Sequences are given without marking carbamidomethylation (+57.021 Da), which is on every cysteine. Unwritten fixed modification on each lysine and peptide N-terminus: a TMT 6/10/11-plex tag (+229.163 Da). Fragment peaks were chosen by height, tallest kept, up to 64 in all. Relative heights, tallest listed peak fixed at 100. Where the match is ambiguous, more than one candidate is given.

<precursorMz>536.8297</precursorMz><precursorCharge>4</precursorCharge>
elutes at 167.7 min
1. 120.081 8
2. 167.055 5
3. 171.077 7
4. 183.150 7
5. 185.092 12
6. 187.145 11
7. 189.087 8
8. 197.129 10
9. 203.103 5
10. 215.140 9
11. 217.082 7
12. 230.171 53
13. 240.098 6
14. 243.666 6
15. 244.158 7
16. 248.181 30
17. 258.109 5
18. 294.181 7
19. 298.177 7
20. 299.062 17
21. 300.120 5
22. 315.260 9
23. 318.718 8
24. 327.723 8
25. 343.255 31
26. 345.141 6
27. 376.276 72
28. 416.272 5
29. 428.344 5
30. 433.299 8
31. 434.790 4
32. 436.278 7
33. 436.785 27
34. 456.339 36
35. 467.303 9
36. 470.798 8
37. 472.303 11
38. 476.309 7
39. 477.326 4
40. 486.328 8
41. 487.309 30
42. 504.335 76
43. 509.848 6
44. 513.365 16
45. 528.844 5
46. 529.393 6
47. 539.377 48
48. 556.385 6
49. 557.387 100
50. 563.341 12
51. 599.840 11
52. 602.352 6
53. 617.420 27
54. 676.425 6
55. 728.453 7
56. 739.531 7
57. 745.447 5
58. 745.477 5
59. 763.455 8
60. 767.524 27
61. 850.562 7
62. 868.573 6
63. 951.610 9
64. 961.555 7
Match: LLTPITTLTSEQIQK [confident, 99%]
Modified residues: only the fixed ones | Formula: C91[13C]8H172N20[15N]2O29 | Theoretical neutral mass: 2143.2870 Da | Precursor error: +1.3 ppm | Matched intensity: 70% | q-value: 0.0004 | Protein's organism: Homo sapiens | Neutral mass: 2143.290 Da
Peak assignments:
ion	m/z
int TS-H2O	171.077
int TT-H2O	185.092
int LT-CO	187.145
int TS	189.087
int LT-H2O	197.129
int TT	203.103
int LT	215.140
int SE	217.082
tag ion	230.171
int EQ-H2O	240.098
y2-NH3 2+	244.158
int EQ	258.109
a1	315.260
b1	343.255
int SEQ	345.141
y1	376.276
a2	428.344
b2	456.339
y2-H2O	486.328
y2-NH3	487.309
y2	504.335
a3	529.393
b3-H2O	539.377
b3	557.387
y3	617.420
y4-NH3	728.453
a5	739.531
y4	745.477
b5	767.524
b6-H2O	850.562
b6	868.573
b7-H2O	951.610
y6	961.555

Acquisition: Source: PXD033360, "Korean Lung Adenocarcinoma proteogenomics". Organism of origin: Homo sapiens. Conditions of this sample: material: lung tissue; clinical group: never-smoker lung adenocarcinoma without EGFR or ALK alteration; extract: tryptic peptides, high-pH reversed-phase fraction, global proteome; fraction: 1. The protease used was trypsin. Acquired on Q Exactive with HCD.